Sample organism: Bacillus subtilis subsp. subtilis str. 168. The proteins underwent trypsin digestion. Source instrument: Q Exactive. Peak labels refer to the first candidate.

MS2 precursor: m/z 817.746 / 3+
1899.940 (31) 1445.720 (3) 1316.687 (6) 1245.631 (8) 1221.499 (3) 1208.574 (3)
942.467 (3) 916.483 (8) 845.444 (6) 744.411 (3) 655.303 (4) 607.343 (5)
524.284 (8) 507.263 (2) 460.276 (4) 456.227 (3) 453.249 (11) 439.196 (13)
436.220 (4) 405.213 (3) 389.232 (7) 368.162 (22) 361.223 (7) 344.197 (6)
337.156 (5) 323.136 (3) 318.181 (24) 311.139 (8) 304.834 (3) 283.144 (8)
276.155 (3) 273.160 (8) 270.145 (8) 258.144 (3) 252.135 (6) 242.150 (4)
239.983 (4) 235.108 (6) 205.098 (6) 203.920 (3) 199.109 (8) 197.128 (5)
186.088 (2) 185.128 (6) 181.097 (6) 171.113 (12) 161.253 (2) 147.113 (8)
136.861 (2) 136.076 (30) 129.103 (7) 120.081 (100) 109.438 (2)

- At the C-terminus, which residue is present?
  It is lysine (K).

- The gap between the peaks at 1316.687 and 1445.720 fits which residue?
  The step is 129.033; glutamate (E) has residue mass 129.043 and matches it.

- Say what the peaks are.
  147.113 is y1 | 276.155 is y2 | 460.276 is y4 | 607.343 is y5 | 744.411 is y6 | 845.444 is y7 | 916.483 is y8 | 1245.631 is y11 | 1316.687 is y12 | 1445.720 is y13 | 1899.940 is y18 | 171.113 is b2 | 318.181 is b3 | 129.103 is y1-H2O | 258.144 is y2-H2O | 181.097 is int(PT-H2O) | 185.128 is int(IA) | 186.088 is int(GQ) | 199.109 is int(PT) | 205.098 is int(GF) | 235.108 is int(YA) | 252.135 is int(APT-H2O) | 270.145 is int(APT) | 283.144 is int(FY-CO) | 311.139 is int(FY) | 368.162 is int(GFY) | 439.196 is int(GFYA) | 120.081 is imm(F) | 136.076 is imm(Y)

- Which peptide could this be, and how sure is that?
  LGFYAPTAGQEASQ(deam)IATHFALEK - fairly high